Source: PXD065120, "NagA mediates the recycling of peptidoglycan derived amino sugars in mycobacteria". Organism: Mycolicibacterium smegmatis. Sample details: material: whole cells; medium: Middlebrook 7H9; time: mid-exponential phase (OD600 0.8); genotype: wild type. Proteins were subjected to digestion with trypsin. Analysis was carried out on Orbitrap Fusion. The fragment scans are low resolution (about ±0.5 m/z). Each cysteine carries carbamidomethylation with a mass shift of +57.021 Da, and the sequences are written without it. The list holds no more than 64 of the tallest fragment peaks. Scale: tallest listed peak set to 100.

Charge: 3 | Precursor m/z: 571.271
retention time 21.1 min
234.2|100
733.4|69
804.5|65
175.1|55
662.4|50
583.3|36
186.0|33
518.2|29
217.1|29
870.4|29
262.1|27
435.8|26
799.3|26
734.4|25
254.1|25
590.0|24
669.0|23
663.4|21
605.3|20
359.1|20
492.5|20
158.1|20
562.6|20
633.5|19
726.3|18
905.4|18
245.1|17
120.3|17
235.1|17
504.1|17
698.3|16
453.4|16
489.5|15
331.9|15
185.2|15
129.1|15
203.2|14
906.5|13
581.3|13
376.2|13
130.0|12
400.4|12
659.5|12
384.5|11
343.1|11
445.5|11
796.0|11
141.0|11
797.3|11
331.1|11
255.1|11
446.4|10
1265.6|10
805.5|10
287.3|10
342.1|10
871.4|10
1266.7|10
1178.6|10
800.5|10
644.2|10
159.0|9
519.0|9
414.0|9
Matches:
1. NFNASGDTTAAGSGTGKR: confident
Mods: none
Formula: C68H110N24O28
Theoretical neutral mass: 1710.7921 Da
Intensity explained: 56%
Cleavages seen: 13 of 17
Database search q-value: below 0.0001
Species: Mycolicibacterium smegmatis
Peaks accounted for:
158.1  y1-NH3
175.1  y1
234.2  a2
245.1  b2-NH3
262.1  b2
331.9  y7²⁺
359.1  b3-NH3
376.2  b3
453.4  y10²⁺
504.1  y11²⁺
518.2  y5
519.0  y5 M+1
590.0  y13²⁺
605.3  y6
633.5  y14²⁺
662.4  y7
663.4  y7 M+1
669.0  y15²⁺
733.4  y8
734.4  y8 M+1
799.3  y17²⁺
804.5  y9
805.5  y9 M+1
905.4  y10
1178.6  y13
1265.6  y14
1266.7  y14 M+1